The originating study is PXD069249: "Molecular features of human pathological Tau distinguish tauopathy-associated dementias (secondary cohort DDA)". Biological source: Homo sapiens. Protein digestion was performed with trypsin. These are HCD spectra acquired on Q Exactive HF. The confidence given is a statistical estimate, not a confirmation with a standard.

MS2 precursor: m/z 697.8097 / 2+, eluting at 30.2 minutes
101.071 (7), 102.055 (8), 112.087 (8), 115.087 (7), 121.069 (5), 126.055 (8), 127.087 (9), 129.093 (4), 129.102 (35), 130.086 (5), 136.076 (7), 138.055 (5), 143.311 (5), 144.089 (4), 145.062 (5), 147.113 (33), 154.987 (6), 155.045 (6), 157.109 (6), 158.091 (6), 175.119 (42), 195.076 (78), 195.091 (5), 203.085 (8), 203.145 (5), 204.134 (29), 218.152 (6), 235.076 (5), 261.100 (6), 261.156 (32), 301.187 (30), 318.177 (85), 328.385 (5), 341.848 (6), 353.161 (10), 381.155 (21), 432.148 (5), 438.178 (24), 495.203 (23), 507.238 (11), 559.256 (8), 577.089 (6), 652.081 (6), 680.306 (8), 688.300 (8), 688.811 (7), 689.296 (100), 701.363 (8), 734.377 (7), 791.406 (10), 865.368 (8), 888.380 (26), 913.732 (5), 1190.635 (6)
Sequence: RSWEEAETQCR
Estimated confidence: fairly confident, 90%
Mods: none
Formula: C56H87N19O21S
Error: +0.3 ppm
Bonds covered: 4 of 10
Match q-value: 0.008
Source protein: Brevican core protein (BCAN, Q96GW7)
Taxon: Homo sapiens
Observed mass: 1393.605 Da
Residues the ladder does not order: R1-E4, A6-E7, T8-C10
Peak labels:
689.30 → precursor-NH3²⁺
175.12 → y1
888.38 → b7
507.24 → y4
102.06 → immonium E
559.26 → b4
112.09 → immonium R-NH3
688.30 → b5
688.81 → precursor-H2O²⁺
101.07 → immonium Q
158.09 → y1-NH3
261.10 → y2-NH3
157.11 → y1-H2O